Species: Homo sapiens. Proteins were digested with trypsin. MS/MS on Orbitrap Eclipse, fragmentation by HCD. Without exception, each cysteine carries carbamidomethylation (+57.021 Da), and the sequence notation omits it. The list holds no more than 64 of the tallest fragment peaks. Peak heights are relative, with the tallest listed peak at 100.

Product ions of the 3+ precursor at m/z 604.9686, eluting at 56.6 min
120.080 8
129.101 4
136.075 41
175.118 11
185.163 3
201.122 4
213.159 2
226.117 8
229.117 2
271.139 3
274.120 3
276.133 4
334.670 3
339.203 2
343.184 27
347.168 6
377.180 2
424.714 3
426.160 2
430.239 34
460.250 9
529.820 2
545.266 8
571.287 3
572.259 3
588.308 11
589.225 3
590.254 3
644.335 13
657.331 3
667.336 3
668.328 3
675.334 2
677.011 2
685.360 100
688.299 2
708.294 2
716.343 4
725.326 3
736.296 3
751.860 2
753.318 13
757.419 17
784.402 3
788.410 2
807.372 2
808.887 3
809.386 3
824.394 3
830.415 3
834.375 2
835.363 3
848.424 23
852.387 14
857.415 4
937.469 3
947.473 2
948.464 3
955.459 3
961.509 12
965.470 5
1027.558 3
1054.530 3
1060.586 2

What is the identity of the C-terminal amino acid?
R = arginine.

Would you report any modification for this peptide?
No, none.

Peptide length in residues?
Number of residues: 16.

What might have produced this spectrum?
- FQAEGGYVLYPQIGDR (99%)

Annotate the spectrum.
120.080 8 Imm-F
129.101 4 unknown
136.075 41 Imm-Y
175.118 11 y1
185.163 3 internal-VL-28
201.122 4 unknown
213.159 2 internal-VL
226.117 8 internal-PQ
229.117 2 unknown
271.139 3 unknown
274.120 3 unknown
276.133 4 b2
334.670 3 y6-17^2
339.203 2 internal-PQI
343.184 27 y6^2
347.168 6 b3
377.180 2 internal-GGYV
424.714 3 y7^2
426.160 2 unknown
430.239 34 unknown
460.250 9 y4
529.820 2 unknown
545.266 8 unknown
571.287 3 y5-17
572.259 3 unknown
588.308 11 y5
589.225 3 unknown
590.254 3 b6
644.335 13 unknown
657.331 3 unknown
667.336 3 unknown
668.328 3 y6-17
675.334 2 unknown
677.011 2 unknown
685.360 100 y6
688.299 2 unknown
708.294 2 unknown
716.343 4 unknown
725.326 3 a7
736.296 3 b7-17
751.860 2 unknown
753.318 13 b7
757.419 17 unknown
784.402 3 unknown
788.410 2 unknown
807.372 2 unknown
808.887 3 unknown
809.386 3 unknown
824.394 3 a8
830.415 3 y7-18
834.375 2 b8-18
835.363 3 b8-17
848.424 23 y7
852.387 14 b8
857.415 4 unknown
937.469 3 a9
947.473 2 unknown
948.464 3 unknown
955.459 3 unknown
961.509 12 y8
965.470 5 b9
1027.558 3 unknown
1054.530 3 unknown
1060.586 2 unknown
Probable second peptide in the scan: LCSGPGIVGNVLVDPSAR, 3+, precursor 604.32. Ions: b2 274.120, y4 430.239, y5 545.266, y6 644.335, y7 757.419, b8 784.402, b10 955.459, b11 1054.530